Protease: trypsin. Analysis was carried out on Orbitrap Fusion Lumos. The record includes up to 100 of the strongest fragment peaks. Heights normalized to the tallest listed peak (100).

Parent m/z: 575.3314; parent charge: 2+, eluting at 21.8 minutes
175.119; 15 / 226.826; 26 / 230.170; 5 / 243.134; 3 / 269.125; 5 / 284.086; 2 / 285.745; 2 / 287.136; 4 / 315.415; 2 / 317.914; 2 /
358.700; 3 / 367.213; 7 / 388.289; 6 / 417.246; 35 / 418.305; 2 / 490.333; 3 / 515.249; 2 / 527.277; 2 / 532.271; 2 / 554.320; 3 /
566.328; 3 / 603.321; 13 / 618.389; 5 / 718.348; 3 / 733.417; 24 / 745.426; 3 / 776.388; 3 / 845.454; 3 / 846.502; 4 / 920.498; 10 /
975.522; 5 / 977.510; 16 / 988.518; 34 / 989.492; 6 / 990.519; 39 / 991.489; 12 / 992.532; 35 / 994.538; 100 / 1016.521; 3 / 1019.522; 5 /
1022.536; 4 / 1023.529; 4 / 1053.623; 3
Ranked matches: {"K[TMTpro]GQDIER": "70%"}
Peak identities: {"175.12": "y1+", "417.25": "y3+", "532.27": "y4+", "490.33": "b2+", "618.39": "b3+", "733.42": "b4+", "367.21": "b4++", "846.50": "b5+", "287.14": "y2-NH3+", "515.25": "y4-NH3+", "358.70": "b4-NH3++", "566.33": "prec-H2O++"}